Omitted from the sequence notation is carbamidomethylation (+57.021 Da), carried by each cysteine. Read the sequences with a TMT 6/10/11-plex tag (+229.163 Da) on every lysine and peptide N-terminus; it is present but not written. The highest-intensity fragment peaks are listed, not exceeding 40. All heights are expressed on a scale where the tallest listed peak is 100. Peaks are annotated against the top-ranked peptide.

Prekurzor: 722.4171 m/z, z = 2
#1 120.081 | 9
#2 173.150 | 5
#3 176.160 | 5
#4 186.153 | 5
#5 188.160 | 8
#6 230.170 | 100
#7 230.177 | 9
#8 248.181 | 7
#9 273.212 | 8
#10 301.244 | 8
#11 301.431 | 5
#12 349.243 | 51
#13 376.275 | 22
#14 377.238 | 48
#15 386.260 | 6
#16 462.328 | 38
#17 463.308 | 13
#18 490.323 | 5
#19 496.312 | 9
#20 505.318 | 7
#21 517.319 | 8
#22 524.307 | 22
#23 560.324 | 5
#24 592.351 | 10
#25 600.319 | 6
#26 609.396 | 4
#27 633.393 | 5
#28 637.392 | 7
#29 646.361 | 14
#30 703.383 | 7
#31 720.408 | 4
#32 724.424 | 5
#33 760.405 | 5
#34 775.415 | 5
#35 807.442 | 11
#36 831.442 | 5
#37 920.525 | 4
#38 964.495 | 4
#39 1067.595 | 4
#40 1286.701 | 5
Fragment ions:
376.28 y1 +K
463.31 y2 +S
592.35 y3 +E
720.41 y4 +Q
807.44 y5 +S
920.53 y6 +L
1067.60 y7 +F
377.24 b1 +F
524.31 b2 +F
637.39 b3 +L
724.42 b4 +S
703.38 y4-NH3
964.50 b6-NH3
349.24 a1
496.31 a2
609.40 a3
120.08 Imm-F
230.17 intact tag
Top candidate: FFLSQESK
Confidence: 0.99
Mods: only the fixed ones
Theoretical neutral mass: 1442.8175 Da
Mass error: +1.5 ppm
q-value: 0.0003
From protein: Dedicator of cytokinesis protein 4 (Dock4, P59764)
Precursor neutral mass: 1442.820 Da
Residues the ladder does not order: none

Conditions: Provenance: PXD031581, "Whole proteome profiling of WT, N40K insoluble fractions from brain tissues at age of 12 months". Material from Mus musculus was analysed. Experimental condition: run type: fraction series; material: hippocampus; time: 12 months of age; extract: RIPA-insoluble fraction (8 M urea, 2% SDS); tmt mix: wild type and N40K transgenic; fraction: 34. enzyme=trypsin. For these measurements the instrument was Q Exactive HF and fragmentation was done by HCD.